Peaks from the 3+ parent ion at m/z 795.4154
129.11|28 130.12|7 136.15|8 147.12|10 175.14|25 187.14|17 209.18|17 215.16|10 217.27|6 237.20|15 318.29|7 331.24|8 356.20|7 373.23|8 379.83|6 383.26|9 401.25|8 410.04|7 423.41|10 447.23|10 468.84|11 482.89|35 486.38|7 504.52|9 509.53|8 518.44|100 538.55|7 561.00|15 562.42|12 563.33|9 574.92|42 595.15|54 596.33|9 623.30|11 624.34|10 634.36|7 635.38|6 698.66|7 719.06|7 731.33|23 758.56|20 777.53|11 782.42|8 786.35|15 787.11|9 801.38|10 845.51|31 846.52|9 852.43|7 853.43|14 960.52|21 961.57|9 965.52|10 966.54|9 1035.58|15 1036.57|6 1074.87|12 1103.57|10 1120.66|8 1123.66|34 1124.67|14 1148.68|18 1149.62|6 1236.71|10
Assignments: {"175.14": "y1 +R", "562.42": "y5", "331.24": "y6 2+ +V", "758.56": "y7 +P", "379.83": "y7 2+", "845.51": "y8 +S", "423.41": "y8 2+", "960.52": "y9 +D", "1123.66": "y10 +Y", "1236.71": "y11 +I", "1074.87": "y20 2+", "237.20": "b2 +HV", "383.26": "b7 2+", "447.23": "b8 2+ +Q", "482.89": "b9 2+ +A", "1035.58": "b10 +A", "518.44": "b10 2+", "1148.68": "b11 +L", "574.92": "b11 2+", "209.18": "a2", "136.15": "immonium Y", "846.52": "y8 isotope", "961.57": "y9 isotope", "1036.57": "b10 isotope", "1124.67": "y10 isotope", "1149.62": "b11 isotope"}
First choice: HVAERGDQAALIYDSPVTGTKR, probability 99%
Formula: C102H166N32O34
Calculated monoisotopic mass: 2383.2244 Da
Intensity explained: 54%
Backbone bonds with an ion: 13 of 21
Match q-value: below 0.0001
Protein match: AMP-dependent synthetase and ligase (MSMEI_5255, I7FS83)
Location: 62-83
Taxon: Mycolicibacterium smegmatis
Precursor neutral mass: 2383.224 Da

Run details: The biological material was derived from Mycolicibacterium smegmatis. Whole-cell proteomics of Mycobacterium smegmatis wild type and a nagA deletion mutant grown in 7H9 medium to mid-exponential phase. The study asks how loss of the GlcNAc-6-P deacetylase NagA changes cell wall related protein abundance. Sample conditions: material: whole cells; medium: Middlebrook 7H9; time: mid-exponential phase (OD600 0.8); genotype: wild type. Peptides were produced with trypsin as the protease. Instrument for these spectra: Orbitrap Fusion. Fragment tolerance: 0.5 m/z.